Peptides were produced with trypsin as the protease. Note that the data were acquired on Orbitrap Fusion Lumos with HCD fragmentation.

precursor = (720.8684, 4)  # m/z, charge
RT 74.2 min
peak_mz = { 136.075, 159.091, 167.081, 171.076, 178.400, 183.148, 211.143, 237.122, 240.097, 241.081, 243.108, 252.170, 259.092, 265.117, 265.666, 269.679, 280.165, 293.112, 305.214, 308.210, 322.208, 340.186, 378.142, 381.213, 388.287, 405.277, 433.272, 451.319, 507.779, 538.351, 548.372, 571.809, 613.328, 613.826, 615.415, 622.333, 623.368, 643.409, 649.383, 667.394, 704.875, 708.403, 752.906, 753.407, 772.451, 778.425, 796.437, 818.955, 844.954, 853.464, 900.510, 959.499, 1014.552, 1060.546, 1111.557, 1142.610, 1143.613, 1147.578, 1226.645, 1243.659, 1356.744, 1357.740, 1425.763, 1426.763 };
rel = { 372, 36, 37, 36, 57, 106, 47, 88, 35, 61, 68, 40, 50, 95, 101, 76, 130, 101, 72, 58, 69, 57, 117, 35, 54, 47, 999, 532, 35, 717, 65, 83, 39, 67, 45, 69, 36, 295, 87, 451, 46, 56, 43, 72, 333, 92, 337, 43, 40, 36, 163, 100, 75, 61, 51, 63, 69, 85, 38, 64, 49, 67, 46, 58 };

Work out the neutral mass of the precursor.
The calculation (m/z − 1.00728) × 4 returns 2879.444 Da.

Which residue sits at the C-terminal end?
K (lysine).

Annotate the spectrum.
136.075: Imm-Y; 183.148: PL-28 internal; 211.143: PL internal; 237.122: TY-28 internal; 241.081: EE-18 internal; 243.108: QN internal; 259.092: EE internal; 265.117: TY internal; 269.679: y2(2+); 293.112: YE internal; 305.214: whole tag; 340.186: PLE internal; 378.142: IS(+79.97)P internal; 405.277: a1; 433.272: b1; 451.319: y1; 538.351: y2; 615.415: a3; 643.409: b3; 649.383: y3-18; 667.394: y3; 772.451: b4; 778.425: y4-18; 796.437: y4; 900.510: b5; 959.499: y5; 1014.552: b6; 1060.546: y6; 1142.610: b7; 1143.613: b7 M+1; 1147.578: y7; 1243.659: b8; 1356.744: b9; 1357.740: b9 M+1; 1425.763: b10-98; 1426.763: b10-98 M+1

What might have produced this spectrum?
(+304.21)-QPLEQNQTIS(+79.97)PLSTYEESK(+304.21)
Estimated confidence: 0.95
Next best: none

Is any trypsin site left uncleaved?
It has none.

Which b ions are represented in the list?
b1, b3, b4, b5, b6, b7, b8 and b9.

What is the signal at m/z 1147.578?
The signal at m/z 1147.578 corresponds to y7, namely the last 7 residues (STYEESK), charge 1+.